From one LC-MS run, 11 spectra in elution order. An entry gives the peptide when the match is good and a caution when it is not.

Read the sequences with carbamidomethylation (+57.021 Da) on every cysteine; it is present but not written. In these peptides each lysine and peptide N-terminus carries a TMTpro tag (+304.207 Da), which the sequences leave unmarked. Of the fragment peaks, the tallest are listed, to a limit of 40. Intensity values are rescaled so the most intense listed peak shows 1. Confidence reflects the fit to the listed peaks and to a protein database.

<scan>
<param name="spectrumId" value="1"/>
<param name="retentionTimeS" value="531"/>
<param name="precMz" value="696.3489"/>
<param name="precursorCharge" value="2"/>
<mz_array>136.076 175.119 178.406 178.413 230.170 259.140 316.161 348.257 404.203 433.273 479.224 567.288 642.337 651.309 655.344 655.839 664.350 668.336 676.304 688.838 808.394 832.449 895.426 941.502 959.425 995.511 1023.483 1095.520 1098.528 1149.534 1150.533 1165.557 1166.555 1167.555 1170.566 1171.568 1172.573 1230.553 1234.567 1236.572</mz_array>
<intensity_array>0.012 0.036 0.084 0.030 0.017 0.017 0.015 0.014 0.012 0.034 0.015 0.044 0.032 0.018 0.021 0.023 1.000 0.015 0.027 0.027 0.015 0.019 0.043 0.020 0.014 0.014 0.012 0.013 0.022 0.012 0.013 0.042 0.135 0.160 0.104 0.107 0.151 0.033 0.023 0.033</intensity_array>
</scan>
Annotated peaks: 175.119 (y_1 +R), 567.288 (y_5), 668.336 (y_6 +T), 959.425 (y_9 +SGM(ox)), 433.273 (b_1 +Q), 259.140 (y_2-NH3), 316.161 (y_3-NH3), 479.224 (y_4-NH3), 651.309 (y_6-NH3), 808.394 (y_8-CH4SO), 895.426 (y_9-CH4SO), 832.449 (b_6-CH4SO), 995.511 (b_7-CH4SO), 1098.528 (b_8-H2O), 664.350 (parent-CH4SO^2+), 136.076 (imm. Y)
Sequences that fit:
1. QSGM(ox)TAYGTR, probability 85%
Precursor error: -0.2 ppm | Protein: Calponin-2 (CNN2, Q99439) | Neutral mass: 1390.683 Da

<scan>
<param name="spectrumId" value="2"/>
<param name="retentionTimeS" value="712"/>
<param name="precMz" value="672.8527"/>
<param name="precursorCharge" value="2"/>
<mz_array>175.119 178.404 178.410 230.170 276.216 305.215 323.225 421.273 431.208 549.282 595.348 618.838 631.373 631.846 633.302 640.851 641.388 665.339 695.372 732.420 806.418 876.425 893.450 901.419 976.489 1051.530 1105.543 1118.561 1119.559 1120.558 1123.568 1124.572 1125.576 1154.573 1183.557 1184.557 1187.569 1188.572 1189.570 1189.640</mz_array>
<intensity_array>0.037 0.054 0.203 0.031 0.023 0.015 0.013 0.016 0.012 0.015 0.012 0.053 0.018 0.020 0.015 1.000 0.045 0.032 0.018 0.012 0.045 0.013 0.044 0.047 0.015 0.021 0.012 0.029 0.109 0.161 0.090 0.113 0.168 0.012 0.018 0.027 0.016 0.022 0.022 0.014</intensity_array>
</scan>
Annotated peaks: 175.119 (y_1 +R), 549.282 (y_4 +TCL), 806.418 (y_7 +GVT), 893.450 (y_8 +S), 695.372 (b_4), 431.208 (y_3-NH3), 633.302 (y_5-NH3), 876.425 (y_8-NH3), 631.373 (b_4-CH4SO), 732.420 (b_5-CH4SO), 640.851 (parent-CH4SO^2+), 305.215 (intact tag)
Sequences that fit:
1. M(ox)SGVTTCLR, probability 85%
Precursor error: +3.5 ppm | Neutral mass: 1343.691 Da

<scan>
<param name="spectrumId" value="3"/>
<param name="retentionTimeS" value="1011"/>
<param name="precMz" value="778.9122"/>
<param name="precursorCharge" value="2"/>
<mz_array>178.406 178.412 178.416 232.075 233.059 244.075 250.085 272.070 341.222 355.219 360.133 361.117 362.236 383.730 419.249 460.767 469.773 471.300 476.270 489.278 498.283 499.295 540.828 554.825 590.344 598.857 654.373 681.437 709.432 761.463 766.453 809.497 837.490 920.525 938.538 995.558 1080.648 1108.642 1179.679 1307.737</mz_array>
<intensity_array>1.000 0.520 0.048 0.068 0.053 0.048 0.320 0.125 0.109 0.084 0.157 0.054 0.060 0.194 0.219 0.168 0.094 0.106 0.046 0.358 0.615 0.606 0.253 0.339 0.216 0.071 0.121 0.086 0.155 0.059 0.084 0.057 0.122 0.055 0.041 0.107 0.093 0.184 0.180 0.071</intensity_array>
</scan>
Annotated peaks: 250.085 (y_2 +CA), 362.236 (b_1 +G), 499.295 (b_2 +H), 709.432 (b_4 +PL), 766.453 (b_5 +G), 837.490 (b_6 +A), 419.249 (b_6^2+), 938.538 (b_7 +T), 469.773 (b_7^2+), 995.558 (b_8 +G), 498.283 (b_8^2+), 1108.642 (b_9 +L), 554.825 (b_9^2+), 1179.679 (b_10 +A), 590.344 (b_10^2+), 1307.737 (b_11 +Q), 654.373 (b_11^2+), 232.075 (y_2-H2O), 360.133 (y_3-H2O), 361.117 (y_3-NH3), 920.525 (b_7-H2O), 460.767 (b_7-H2O^2+), 489.278 (b_8-H2O^2+), 471.300 (a_2), 681.437 (a_4), 809.497 (a_6), 1080.648 (a_9)
Sequences that fit:
1. GHPLGATGLAQCA, probability 99%
Precursor error: -0.2 ppm | Protein: Sterol carrier protein 2 (SCP2, P22307) | Neutral mass: 1555.810 Da

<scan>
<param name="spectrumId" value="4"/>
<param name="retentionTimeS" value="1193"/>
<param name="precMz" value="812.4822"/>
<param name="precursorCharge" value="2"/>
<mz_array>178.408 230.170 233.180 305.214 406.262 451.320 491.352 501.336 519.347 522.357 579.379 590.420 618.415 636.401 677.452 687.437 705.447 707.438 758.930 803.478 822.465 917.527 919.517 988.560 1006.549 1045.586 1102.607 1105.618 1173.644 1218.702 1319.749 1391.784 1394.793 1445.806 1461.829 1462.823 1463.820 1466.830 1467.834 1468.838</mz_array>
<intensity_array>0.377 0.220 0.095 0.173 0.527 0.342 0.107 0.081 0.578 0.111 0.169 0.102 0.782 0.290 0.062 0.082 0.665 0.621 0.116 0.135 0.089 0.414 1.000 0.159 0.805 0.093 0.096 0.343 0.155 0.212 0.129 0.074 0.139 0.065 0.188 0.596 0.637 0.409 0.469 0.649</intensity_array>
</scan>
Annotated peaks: 451.320 (y_1 +K), 522.357 (y_2 +A), 579.379 (y_3 +G), 636.401 (y_4 +G), 707.438 (y_5 +A), 822.465 (y_6 +D), 919.517 (y_7 +P), 1006.549 (y_8 +S), 1105.618 (y_9 +V), 1218.702 (y_10 +I), 406.262 (b_1 +T), 519.347 (b_2 +I), 618.415 (b_3 +V), 705.447 (b_4 +S), 917.527 (b_6 +PD), 988.560 (b_7 +A), 1045.586 (b_8 +G), 1102.607 (b_9 +G), 1173.644 (b_10 +A), 501.336 (b_2-H2O), 687.437 (b_4-H2O), 491.352 (a_2), 590.420 (a_3), 677.452 (a_4), 803.478 (parent-H2O^2+), 305.214 (intact tag)
Sequences that fit:
1. TIVSPDAGGAK, probability 99%
Precursor error: +0.6 ppm | Protein: Ribose-phosphate pyrophosphokinase 1 (PRPS1, P60891) | Neutral mass: 1622.950 Da

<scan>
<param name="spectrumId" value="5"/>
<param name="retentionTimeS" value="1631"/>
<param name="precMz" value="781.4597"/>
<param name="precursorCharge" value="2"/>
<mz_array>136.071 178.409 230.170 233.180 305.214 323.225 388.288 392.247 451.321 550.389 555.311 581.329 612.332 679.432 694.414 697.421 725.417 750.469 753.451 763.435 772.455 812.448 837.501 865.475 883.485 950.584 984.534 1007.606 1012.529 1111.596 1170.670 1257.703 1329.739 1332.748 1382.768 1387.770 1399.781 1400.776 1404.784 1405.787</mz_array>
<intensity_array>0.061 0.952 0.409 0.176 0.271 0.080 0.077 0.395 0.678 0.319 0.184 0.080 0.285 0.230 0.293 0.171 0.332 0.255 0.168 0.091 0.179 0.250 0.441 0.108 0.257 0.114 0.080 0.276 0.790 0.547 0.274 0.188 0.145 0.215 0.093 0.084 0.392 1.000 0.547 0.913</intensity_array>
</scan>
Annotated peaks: 451.321 (y_1 +K), 550.389 (y_2 +V), 679.432 (y_3 +E), 750.469 (y_4 +A), 837.501 (y_5 +S), 950.584 (y_6 +L), 1007.606 (y_7 +G), 1170.670 (y_8 +Y), 392.247 (b_1 +S), 555.311 (b_2 +Y), 612.332 (b_3 +G), 725.417 (b_4 +L), 812.448 (b_5 +S), 883.485 (b_6 +A), 1012.529 (b_7 +E), 1111.596 (b_8 +V), 865.475 (b_6-H2O), 697.421 (a_4), 984.534 (a_7), 772.455 (parent-H2O^2+), 305.214 (intact tag)
Sequences that fit:
1. SYGLSAEVK, probability 99%
Precursor error: +2.6 ppm | Neutral mass: 1560.905 Da

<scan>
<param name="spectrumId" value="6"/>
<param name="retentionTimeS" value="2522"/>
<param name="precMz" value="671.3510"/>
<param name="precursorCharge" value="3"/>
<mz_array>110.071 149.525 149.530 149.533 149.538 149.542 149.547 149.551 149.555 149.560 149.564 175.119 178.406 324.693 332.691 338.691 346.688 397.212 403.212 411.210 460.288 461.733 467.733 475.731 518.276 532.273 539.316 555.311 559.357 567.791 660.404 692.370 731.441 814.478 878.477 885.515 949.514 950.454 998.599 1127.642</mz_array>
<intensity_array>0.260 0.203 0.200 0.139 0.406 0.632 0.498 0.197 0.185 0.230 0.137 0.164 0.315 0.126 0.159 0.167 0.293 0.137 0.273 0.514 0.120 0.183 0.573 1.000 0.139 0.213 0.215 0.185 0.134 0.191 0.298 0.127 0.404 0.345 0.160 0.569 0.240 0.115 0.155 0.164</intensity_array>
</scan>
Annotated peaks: 175.119 (y_1 +R), 460.288 (y_4 +TAL), 559.357 (y_5 +V), 660.404 (y_6 +T), 731.441 (y_7 +A), 878.477 (y_8 +M(ox)), 949.514 (y_9 +A), 539.316 (b_2 +FS), 692.370 (b_3 +H(ox)), 346.688 (b_3^2+), 411.210 (b_4^2+ +E), 950.454 (b_5 +E), 475.731 (b_5^2+), 532.273 (b_6^2+ +I), 567.791 (b_7^2+ +A), 814.478 (y_8-CH4SO), 885.515 (y_9-CH4SO), 998.599 (y_10-CH4SO), 1127.642 (y_11-CH4SO), 110.071 (imm. H)
Sequences that fit:
1. FSH(ox)EEIAM(ox)ATVTALR, probability 70%
Neutral mass: 2011.031 Da

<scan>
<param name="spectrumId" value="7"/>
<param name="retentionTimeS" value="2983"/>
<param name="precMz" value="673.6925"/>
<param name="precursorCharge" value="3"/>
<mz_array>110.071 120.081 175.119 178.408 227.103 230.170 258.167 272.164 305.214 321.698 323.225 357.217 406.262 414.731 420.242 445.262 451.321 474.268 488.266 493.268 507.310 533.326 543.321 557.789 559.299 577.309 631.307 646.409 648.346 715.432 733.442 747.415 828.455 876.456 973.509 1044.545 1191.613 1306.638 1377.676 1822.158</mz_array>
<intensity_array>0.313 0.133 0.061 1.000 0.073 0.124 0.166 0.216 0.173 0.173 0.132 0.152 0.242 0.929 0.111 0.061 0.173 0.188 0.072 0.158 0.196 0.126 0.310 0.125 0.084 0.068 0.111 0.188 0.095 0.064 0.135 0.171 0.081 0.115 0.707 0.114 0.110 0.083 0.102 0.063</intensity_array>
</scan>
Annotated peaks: 175.119 (y_1 +R), 577.309 (y_4 +W(ox)VT), 648.346 (y_5 +A), 747.415 (y_6 +V), 876.456 (y_7 +E), 973.509 (y_8 +P), 1044.545 (y_9 +A), 1191.613 (y_10 +F), 1306.638 (y_11 +D), 1377.676 (y_12 +A), 406.262 (b_1 +T), 543.321 (b_2 +H), 272.164 (b_2^2+), 321.698 (b_3^2+ +V), 357.217 (b_4^2+ +A), 828.455 (b_5 +D), 414.731 (b_5^2+), 488.266 (b_6^2+ +F), 559.299 (y_4-H2O), 227.103 (int. PE), 110.071 (imm. H), 120.081 (imm. F), 305.214 (intact tag)
Sequences that fit:
1. THVADFAPEVAW(ox)VTR, probability 70%
Neutral mass: 2018.056 Da

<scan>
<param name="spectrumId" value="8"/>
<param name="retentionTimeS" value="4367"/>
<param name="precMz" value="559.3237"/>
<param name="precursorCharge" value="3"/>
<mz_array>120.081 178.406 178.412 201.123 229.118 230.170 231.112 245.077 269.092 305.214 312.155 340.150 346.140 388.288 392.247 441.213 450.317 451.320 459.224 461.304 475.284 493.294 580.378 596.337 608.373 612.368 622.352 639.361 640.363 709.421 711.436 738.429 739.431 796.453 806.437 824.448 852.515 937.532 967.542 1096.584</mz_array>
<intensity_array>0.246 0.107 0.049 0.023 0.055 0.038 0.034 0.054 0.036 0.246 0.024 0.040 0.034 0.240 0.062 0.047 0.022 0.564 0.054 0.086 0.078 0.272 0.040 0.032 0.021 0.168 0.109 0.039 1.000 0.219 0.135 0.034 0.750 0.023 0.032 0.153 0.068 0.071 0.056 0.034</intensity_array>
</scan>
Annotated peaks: -
Sequences that fit: none found
Neutral mass: 1674.949 Da

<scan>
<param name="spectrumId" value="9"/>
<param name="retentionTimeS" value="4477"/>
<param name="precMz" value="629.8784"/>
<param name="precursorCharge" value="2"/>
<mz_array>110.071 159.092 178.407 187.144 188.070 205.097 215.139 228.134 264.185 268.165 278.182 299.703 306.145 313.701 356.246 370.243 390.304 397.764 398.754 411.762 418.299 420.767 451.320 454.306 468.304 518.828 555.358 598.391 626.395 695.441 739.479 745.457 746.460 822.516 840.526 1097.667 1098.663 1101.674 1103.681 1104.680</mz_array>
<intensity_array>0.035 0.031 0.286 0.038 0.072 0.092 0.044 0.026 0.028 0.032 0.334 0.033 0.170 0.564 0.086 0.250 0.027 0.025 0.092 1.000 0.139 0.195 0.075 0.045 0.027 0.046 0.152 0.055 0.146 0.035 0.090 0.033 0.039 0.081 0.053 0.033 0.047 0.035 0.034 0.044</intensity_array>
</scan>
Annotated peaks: 205.097 (y_1 +W), 306.145 (y_2 +T), 418.299 (b_1 +I), 555.358 (b_2 +H), 626.395 (b_3 +A), 739.479 (b_4 +L), 370.243 (b_4^2+), 840.526 (b_5 +T), 420.767 (b_5^2+), 822.516 (b_5-H2O), 411.762 (b_5-H2O^2+), 468.304 (b_6-H2O^2+), 518.828 (b_7-H2O^2+), 390.304 (a_1), 187.144 (int. LT-CO), 215.139 (int. LT), 110.071 (imm. H), 159.092 (imm. W)
Sequences that fit:
1. IHALTITW, probability 99%
Precursor error: +1.3 ppm | Protein: Nardilysin (NRDC, O43847) | Neutral mass: 1257.742 Da

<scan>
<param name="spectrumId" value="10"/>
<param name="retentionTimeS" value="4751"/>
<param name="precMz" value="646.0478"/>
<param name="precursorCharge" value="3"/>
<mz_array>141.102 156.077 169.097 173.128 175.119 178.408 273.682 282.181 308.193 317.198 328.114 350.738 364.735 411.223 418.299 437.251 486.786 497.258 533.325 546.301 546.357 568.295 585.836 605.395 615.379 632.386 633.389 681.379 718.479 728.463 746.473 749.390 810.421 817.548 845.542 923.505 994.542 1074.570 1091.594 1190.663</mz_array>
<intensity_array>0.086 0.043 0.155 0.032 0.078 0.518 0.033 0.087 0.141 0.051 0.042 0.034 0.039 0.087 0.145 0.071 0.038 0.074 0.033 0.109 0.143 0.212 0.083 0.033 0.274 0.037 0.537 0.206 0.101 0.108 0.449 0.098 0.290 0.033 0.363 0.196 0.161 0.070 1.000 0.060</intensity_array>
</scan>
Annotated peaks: 175.119 (y_1 +R), 497.258 (y_4 +NAH), 568.295 (y_5 +A), 681.379 (y_6 +I), 810.421 (y_7 +E), 923.505 (y_8 +L), 994.542 (y_9 +A), 1091.594 (y_10 +P), 546.301 (y_10^2+), 1190.663 (y_11 +V), 418.299 (b_1 +I), 546.357 (b_2 +Q), 633.389 (b_3 +S), 746.473 (b_4 +I), 845.542 (b_5 +V), 1074.570 (y_10-NH3), 615.379 (b_3-H2O), 728.463 (b_4-H2O), 605.395 (a_3), 718.479 (a_4), 817.548 (a_5), 141.102 (int. PA-CO), 169.097 (int. PA), 282.181 (int. PAL), 411.223 (int. PALE)
Sequences that fit:
1. IQSIVPALEIANAHR, probability 99%
Precursor error: -0.5 ppm | Protein: 60 kDa heat shock protein, mitochondrial (HSPD1, P10809) | Neutral mass: 1935.122 Da

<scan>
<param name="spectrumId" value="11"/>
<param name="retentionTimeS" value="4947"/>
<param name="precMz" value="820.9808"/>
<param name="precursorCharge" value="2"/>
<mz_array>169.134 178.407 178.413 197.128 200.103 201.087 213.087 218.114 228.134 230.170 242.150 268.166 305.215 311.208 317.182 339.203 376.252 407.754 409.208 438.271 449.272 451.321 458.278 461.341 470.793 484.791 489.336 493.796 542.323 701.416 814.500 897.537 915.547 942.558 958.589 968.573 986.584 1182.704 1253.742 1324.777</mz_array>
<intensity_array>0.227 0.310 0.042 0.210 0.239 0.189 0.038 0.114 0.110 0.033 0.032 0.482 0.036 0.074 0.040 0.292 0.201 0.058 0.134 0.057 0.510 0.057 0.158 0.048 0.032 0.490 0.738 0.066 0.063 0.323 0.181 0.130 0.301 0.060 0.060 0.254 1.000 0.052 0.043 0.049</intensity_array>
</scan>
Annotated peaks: 218.114 (y_2 +QA), 317.182 (y_3 +V), 376.252 (b_1 +A), 489.336 (b_2 +I), 701.416 (b_4 +PD), 814.500 (b_5 +L), 915.547 (b_6 +T), 986.584 (b_7 +A), 1182.704 (b_9 +PV), 1253.742 (b_10 +A), 1324.777 (b_11 +A), 200.103 (y_2-H2O), 201.087 (y_2-NH3), 897.537 (b_6-H2O), 968.573 (b_7-H2O), 461.341 (a_2), 958.589 (a_7), 169.134 (int. PV-CO), 197.128 (int. PV), 213.087 (int. PD), 228.134 (int. VQ), 242.150 (int. VAA), 268.166 (int. APV), 339.203 (int. APVA), 438.271 (int. PVAAV), 305.215 (intact tag)
Sequences that fit:
1. AIPDLTAPVAAVQA, probability 99%
Precursor error: +0.1 ppm | Protein: Vinculin (VCL, P18206) | Neutral mass: 1639.947 Da

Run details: In terms of species, the sample is from Homo sapiens. The sample: strain: HCT116; material: cell lysate; extract: soluble fraction after 48-58 °C heat gradient; multiplexed treatments: water control, O-acetyl-ADP-ribose, ADP-ribose, nicotinamide, NAD, AMP (1 mM each). Digestion of the proteins employed trypsin. Instrument: Orbitrap Fusion Lumos (fragmentation by HCD).